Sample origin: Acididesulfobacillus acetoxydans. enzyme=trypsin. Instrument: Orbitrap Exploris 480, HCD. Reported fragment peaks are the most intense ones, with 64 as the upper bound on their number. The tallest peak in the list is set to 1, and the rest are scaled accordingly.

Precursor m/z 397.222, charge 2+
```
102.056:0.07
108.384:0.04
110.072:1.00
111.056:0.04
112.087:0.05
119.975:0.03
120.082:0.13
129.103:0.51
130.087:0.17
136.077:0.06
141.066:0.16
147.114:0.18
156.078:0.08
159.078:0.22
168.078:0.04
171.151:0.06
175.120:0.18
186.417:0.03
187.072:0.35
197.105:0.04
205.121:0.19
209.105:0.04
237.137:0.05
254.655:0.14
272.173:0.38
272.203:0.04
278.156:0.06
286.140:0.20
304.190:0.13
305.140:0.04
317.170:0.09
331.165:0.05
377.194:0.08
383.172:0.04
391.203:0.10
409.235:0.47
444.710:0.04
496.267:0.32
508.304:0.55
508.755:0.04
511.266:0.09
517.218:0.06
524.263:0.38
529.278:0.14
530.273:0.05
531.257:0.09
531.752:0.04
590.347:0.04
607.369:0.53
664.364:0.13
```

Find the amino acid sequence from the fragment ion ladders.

The uncharged mass of the precursor at m/z 397.222 (2+) is 792.429 Da.

y series (read from the C-terminus; start 19.018, water plus a proton):
y1 175.120: +156.102 = R
y2 272.173: +97.053 = P
y3 409.235: +137.062 = H
y4 508.304: +99.069 = V
y5 607.369: +99.065 = V
Final y -> MH+: 186.07 = tentatively W, or A + D, or E + G, order unknown

Stepping through the b ions from the N-terminus, beginning from a proton (1.007):
b ion 187.072: +186.065 = tentatively W, or A + D, or E + G, order unknown
b ion 286.140: +99.068 = V

Result: [gap 186.065]VVHPR, incomplete where a mass is shown.

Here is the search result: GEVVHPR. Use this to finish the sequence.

GE weighs 186.064, for the gap of 186.065.
Its calculated mass is 792.424 Da, and the precursor gives 792.429.

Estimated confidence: 0.98
Peak assignments: 102.056: imm E | 110.072: imm H | 112.087: imm R-NH3 | 159.078: a2 | 175.120: y1 | 187.072: b2 | 237.137: int. VH | 254.655: y4++ | 272.173: y2 | 286.140: b3 | 304.190: y5++ | 409.235: y3 | 508.304: y4 | 590.347: y5-NH3 | 607.369: y5